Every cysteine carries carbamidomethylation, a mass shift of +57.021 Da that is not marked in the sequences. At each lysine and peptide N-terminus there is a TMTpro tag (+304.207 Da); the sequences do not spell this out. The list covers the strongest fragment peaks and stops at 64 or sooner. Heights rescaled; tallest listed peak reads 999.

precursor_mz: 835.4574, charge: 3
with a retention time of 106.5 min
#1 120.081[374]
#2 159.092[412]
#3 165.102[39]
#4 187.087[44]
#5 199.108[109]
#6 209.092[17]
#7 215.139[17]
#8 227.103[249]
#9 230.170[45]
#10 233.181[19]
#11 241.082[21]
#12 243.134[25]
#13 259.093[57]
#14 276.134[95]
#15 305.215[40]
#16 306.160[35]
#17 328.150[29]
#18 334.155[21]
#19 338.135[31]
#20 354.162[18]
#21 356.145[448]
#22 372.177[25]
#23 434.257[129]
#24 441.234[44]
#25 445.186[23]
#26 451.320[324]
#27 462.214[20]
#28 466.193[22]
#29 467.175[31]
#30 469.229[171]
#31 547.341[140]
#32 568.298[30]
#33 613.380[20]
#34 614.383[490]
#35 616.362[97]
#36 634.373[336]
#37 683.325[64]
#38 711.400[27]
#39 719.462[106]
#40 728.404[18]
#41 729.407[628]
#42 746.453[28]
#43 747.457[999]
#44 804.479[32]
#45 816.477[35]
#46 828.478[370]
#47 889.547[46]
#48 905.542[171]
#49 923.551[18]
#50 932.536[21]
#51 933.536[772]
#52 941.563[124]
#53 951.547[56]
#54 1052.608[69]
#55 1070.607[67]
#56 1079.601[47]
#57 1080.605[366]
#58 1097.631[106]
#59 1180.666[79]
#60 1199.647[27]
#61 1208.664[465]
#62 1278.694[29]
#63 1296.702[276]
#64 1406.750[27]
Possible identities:
- EISLWFQPEELVDYK: near certain, 99%
Modified residues: only the fixed ones | Share of listed intensity explained: 92% | Bonds covered: 14 of 14 | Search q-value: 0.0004 | Measured neutral mass: 2503.350 Da | Order not shown by the fragments: none
Identified fragments: {"747.46": "b_4", "933.54": "b_5", "729.41": "y_3", "614.38": "y_2", "1208.66": "b_7", "356.15": "int. PEE", "159.09": "imm. W", "120.08": "imm. F", "828.48": "y_4", "1080.61": "b_6", "634.37": "b_3", "451.32": "y_1", "1296.70": "y_8", "227.10": "int. PE", "905.54": "a_5", "469.23": "int. PEEL", "547.34": "b_2", "434.26": "b_1", "941.56": "y_5", "199.11": "int. PE-CO", "719.46": "a_4", "616.36": "b_3-H2O", "276.13": "int. FQ", "1180.67": "a_7", "1052.61": "a_6", "1070.61": "y_6", "683.33": "int. PEELVD", "259.09": "int. EE", "305.22": "tag ion", "306.16": "int. WF-CO", "338.14": "int. PEE-H2O", "568.30": "int. PEELV", "1278.69": "y_8-H2O", "711.40": "y_3-H2O", "1199.65": "y_7", "1406.75": "y_9-H2O", "372.18": "int. EEL", "243.13": "int. EL", "241.08": "int. EE-H2O", "334.16": "int. WF", "462.21": "int. WFQ", "923.55": "y_5-H2O", "209.09": "int. PE-H2O", "215.14": "int. EL-CO"}

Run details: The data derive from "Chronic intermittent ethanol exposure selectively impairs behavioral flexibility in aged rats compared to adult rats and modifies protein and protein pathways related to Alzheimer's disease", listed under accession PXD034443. Sample organism: Rattus norvegicus. Experimental condition: material: hippocampus; time: young adult (8 weeks old at start); tmt mix: ethanol gavage and water gavage rats; fraction: 4. The proteins were cleaved with trypsin. Spectrometer: Q Exactive HF.